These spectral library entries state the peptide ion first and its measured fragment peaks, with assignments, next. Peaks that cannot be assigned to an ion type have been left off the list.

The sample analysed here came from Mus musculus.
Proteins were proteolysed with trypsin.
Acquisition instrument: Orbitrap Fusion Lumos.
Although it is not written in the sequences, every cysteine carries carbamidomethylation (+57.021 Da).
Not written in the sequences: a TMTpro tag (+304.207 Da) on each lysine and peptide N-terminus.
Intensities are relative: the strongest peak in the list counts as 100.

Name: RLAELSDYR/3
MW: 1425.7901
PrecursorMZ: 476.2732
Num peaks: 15
102.056 6 immonium E
112.088 8 immonium R-NH3
136.076 26 immonium Y
158.093 11 y1-NH3+
175.120 39 y1+
305.216 9 intact tag
321.156 13 y2-NH3+
338.183 100 y2+
387.746 7 b4++
545.317 19 b7++
557.376 6 b2-NH3+
653.327 9 y5+
757.454 7 b4-NH3+
853.409 8 y7+
966.485 8 y8+
Probability correct: 99%

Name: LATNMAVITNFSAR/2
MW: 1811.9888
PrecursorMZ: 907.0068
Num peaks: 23
104.054 33 immonium M
120.082 29 immonium F
158.093 32 y1-NH3+
175.120 92 y1+
216.098 24 internal TN
305.217 59 intact tag
317.133 21 internal NMA
390.305 70 a1+
418.302 100 b1+
489.339 58 b2+
577.276 24 y5-NH3+
590.390 26 b3+
695.353 24 y6+
704.431 85 b4+
807.479 28 a5+
808.447 47 y7+
835.472 32 b5+
978.540 55 y9+
1005.574 44 b7+
1109.601 24 y10+
1223.636 44 y11+
1324.677 54 y12+
1395.693 73 y13+
Probability correct: 99%

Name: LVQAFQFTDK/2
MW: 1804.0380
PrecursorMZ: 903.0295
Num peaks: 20
101.072 22 immonium Q
120.081 46 immonium F
228.136 16 internal VQ
276.136 17 internal FQ
305.215 58 intact tag
390.307 37 a1+
418.301 100 b1+
451.323 57 y1+
517.370 58 b2+
566.349 25 y2+
645.426 44 b3+
667.403 25 y3+
716.466 38 b4+
814.465 17 y4+
835.542 12 a5+
863.537 20 b5+
925.501 11 y5-NH3+
942.536 14 y5+
991.591 17 b6+
1160.636 12 y7+
Probability correct: 99%